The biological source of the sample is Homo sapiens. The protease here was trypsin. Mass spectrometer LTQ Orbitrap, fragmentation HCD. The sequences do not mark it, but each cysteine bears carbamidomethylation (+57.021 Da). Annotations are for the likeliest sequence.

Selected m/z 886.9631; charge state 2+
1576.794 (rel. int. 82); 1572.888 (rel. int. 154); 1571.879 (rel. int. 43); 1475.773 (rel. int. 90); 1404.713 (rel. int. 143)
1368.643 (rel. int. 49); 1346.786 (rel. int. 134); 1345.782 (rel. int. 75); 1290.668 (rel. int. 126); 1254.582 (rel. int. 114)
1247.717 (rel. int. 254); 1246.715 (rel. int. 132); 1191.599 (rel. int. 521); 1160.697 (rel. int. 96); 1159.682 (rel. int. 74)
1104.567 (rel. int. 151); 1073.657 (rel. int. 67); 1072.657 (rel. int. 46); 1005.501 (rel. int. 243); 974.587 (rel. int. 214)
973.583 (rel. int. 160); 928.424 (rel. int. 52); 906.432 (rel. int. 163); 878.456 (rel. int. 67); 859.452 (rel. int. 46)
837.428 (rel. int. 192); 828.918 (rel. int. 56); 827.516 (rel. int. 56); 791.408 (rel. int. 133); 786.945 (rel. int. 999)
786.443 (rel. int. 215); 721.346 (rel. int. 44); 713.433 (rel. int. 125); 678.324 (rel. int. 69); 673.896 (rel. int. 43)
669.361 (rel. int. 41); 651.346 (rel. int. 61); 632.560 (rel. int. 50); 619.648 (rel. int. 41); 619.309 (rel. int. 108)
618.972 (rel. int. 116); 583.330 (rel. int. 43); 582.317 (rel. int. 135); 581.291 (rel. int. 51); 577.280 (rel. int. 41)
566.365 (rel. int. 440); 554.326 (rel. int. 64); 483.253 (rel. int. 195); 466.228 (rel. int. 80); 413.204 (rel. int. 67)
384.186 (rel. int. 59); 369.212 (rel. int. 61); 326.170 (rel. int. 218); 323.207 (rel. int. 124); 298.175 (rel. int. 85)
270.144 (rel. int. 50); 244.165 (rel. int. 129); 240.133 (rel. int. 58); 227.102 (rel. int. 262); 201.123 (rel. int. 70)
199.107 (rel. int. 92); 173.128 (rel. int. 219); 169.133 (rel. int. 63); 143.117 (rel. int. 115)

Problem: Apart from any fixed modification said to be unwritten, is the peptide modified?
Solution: No modification to report.

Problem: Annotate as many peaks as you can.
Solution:
* 577.280 = y4
* 678.324 = y5
* 791.408 = y6
* 906.432 = y7
* 1005.501 = y8
* 1104.567 = y9
* 1191.599 = y10
* 1290.668 = y11
* 1404.713 = y12
* 1576.794 = y14
* 837.428 = y15++
* 298.175 = b3
* 369.212 = b4
* 483.253 = b5
* 582.317 = b6
* 669.361 = b7
* 828.918 = y15-NH3++
* 466.228 = b5-NH3
* 651.346 = b7-H2O
* 169.133 = a2
* 554.326 = a6
* 878.456 = p-NH3++
* 270.144 = int(PTA)
* 384.186 = int(PTAN)

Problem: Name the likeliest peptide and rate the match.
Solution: VPTANVSVVDLTCRLE
Confidence: 0.99

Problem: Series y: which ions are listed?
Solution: y4, y5, y6, y7, y8, y9, y10, y11, y12, y14 and y15.